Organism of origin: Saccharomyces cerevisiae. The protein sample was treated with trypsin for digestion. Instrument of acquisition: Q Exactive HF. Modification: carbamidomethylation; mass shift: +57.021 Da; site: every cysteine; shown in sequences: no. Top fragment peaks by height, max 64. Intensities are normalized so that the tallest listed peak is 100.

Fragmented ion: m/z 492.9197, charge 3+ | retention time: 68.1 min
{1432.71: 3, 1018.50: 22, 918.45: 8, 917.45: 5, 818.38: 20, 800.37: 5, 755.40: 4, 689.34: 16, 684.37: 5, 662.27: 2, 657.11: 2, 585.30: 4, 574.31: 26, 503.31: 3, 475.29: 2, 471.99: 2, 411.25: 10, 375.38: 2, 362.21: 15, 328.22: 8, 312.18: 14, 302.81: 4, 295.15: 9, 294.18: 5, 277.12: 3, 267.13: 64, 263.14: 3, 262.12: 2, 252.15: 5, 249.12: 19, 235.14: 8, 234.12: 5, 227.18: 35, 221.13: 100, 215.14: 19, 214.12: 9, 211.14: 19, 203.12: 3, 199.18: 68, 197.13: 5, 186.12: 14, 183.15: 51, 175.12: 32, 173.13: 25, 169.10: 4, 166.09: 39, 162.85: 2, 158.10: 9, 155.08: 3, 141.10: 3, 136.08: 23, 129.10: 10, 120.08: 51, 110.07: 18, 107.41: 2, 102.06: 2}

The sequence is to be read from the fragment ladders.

The neutral mass calculated from the precursor m/z 492.9197 and charge 3+ is 1475.737 Da.

y ions in order from the C-terminus, measured from water plus a proton (19.018):
y1 175.12: +156.10 = R
y2 312.18: +137.06 = H
y3 411.25: +99.07 = V
y4 574.31: +163.06 = Y
y5 689.34: +115.03 = D
y6 818.38: +129.04 = E
y7 917.45: +99.07 = V
y8 1018.50: +101.05 = T
Step from the last y ion to MH+: 458.24 = a gap, not read here

Result: <gap 458.24>TVEDYVHR, incomplete where a mass is shown.

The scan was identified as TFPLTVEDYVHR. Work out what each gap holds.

458.24 = TFPL (calculated 458.253)
Its calculated mass is 1475.741 Da, and the precursor gives 1475.737.

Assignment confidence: confident, 99%
Matched peaks: 175.12 y1+; 312.18 y2+; 411.25 y3+; 574.31 y4+; 689.34 y5+; 818.38 y6+; 917.45 y7+; 1018.50 y8+; 249.12 b2+; 295.15 y2-NH3+; 800.37 y6-H2O+; 221.13 a2+; 183.15 internal-PL-CO; 197.13 internal-LT-H2O; 211.14 internal-PL; 215.14 internal-LT; 235.14 internal-YV-CO; 263.14 internal-YV; 102.06 immonium E; 110.07 immonium H; 120.08 immonium F; 136.08 immonium Y